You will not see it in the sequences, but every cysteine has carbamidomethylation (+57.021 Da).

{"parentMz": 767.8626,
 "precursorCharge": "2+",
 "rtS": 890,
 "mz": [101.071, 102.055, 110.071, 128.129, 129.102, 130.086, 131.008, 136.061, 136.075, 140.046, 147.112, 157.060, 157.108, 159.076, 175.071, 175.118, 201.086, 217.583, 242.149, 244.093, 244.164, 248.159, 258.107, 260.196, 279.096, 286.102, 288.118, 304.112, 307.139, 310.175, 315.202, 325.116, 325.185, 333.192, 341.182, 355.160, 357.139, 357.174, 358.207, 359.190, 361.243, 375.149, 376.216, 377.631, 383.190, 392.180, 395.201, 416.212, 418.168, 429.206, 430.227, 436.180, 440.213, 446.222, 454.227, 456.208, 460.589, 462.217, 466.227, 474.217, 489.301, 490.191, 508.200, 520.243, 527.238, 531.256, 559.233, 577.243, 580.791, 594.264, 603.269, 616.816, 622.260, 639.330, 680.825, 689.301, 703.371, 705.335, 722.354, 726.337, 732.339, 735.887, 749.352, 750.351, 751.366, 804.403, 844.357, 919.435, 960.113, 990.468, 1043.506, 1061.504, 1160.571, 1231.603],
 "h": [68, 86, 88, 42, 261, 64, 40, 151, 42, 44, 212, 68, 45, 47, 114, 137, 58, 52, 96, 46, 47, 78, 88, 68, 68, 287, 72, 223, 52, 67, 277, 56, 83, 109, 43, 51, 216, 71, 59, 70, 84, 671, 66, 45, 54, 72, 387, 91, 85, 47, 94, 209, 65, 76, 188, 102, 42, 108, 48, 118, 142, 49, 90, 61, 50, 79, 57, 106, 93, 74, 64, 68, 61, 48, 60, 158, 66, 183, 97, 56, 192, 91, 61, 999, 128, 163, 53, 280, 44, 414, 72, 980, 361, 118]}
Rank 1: SSEAVAADVKDEGEK
Confidence: 0.99
Formula: C62H103N17O28
Theoretical neutral mass: 1533.7158 Da
Cleavages seen: 11 of 14
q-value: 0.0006
From protein: Claspin-like (LOC116292010, A0A6P8HR02)
Residues: 190-204
Fragment matches: immonium E 102.06; y1-H2O 129.10; y1-NH3 130.09; y1 147.11; b2-H2O 157.06; b2 175.07; internal-EA 201.09; internal-AVA 242.15; internal-AAD 258.11; b3-H2O 286.10; internal-SEA 288.12; b3 304.11; b4-H2O 357.14; internal-VAAD 357.17; b4 375.15; a5 446.22; b5-H2O 456.21; y4 462.22; b5 474.22; b6-H2O 527.24; y10++ 531.26; y5-H2O 559.23; y5 577.24; y11++ 580.79; y13++ 680.83; y6 705.34; y7 804.40; y8 919.44; y9 990.47; y10 1061.50; y11 1160.57; y12 1231.60

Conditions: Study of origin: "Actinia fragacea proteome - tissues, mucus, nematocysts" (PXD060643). The specimen is from Actinia fragacea. Conditions of this sample: extract: SDT buffer protein extract, trypsin digest. Enzyme used for proteolysis: trypsin. Spectrometer: Q Exactive HF.